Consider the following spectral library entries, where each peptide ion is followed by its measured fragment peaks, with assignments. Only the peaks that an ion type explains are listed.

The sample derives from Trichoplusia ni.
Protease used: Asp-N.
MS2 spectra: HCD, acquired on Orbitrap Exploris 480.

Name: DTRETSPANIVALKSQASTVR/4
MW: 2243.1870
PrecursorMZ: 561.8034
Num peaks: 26
171.113 124 internal VA
175.120 155 y1
200.139 271 internal NI-28
228.134 153 internal NI
242.186 145 internal LK
283.140 329 internal PAN
438.749 425 y8^2+
462.265 213 y4
495.291 166 y9^2+
530.809 587 y10^2+
543.267 168 b10^2+
580.344 881 y11^2+
603.274 162 b5
636.888 204 y12^2+
661.365 164 y6
672.294 223 b6-18
690.306 542 b6
693.912 156 y13^2+
748.396 999 y7
830.404 249 a8
858.400 300 b8
876.493 384 y8
972.436 564 b9
989.578 174 y9
1060.618 175 y10
1085.520 169 b10
Confidence in the match: 99%

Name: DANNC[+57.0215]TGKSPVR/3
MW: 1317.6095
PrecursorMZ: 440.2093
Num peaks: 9
133.043 284 immonium C(cam)
159.077 999 a2
175.119 184 y1
187.072 183 b2
371.241 455 y3
458.273 441 y4
509.760 278 y9^2+
643.389 315 y6
744.440 337 y7
Confidence in the match: 99%

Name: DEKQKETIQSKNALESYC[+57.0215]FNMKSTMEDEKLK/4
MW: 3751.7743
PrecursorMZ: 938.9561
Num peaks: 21
129.102 999 y1-18
133.043 116 immonium C(cam)
260.197 157 y2
501.232 114 b4
517.335 124 y4
658.346 247 b11^2+
750.888 174 b13^2+
807.428 145 b14^2+
934.451 190 precursor-18^4+
934.699 461 precursor-17^4+
934.948 708 precursor-17^4+ isotope
972.503 112 b8
993.492 115 y8
1005.951 143 y16^2+
1070.475 214 y17^2+
1080.524 400 y9
1100.560 135 b9
1127.015 241 y18^2+
1162.533 157 y19^2+
1219.559 205 y20^2+
1273.091 119 b21^2+
Confidence in the match: 99%

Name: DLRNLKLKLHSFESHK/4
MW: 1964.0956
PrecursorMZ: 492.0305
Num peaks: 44
120.081 97 immonium F
129.102 999 y1-18
130.086 183 y1-17
147.113 185 y1
201.123 123 a2
225.098 75 internal HS
242.187 52 internal LK
251.151 53 internal LH
266.161 47 y2-18
284.172 71 y2
367.678 64 y6^2+
371.204 78 y3
411.259 185 b10^3+
418.262 49 b7-18^2+
427.266 71 b7^2+
436.207 70 y7^2+
440.271 88 b11^3+
463.275 130 y15^4+
463.525 65 y15^4+ isotope
482.236 82 b4-17
487.529 315 precursor-18^4+
487.779 331 precursor-17^4+
497.319 45 internal LRNL
499.263 226 b4
500.250 106 y4
538.851 51 b9-18^2+
556.796 70 y9^2+
584.352 153 a5
595.326 53 b5-17
604.333 72 y10-18^2+
607.004 65 b15^3+
612.347 239 b5
613.342 332 y10^2+
616.385 101 b10^2+
647.316 125 y5
716.338 64 y6-18
734.348 187 y6
740.443 118 b6
797.959 53 b13^2+
832.469 82 b14-18^2+
841.471 81 b14^2+
871.406 63 y7
966.481 44 y8-18
984.489 63 y8
Confidence in the match: 99%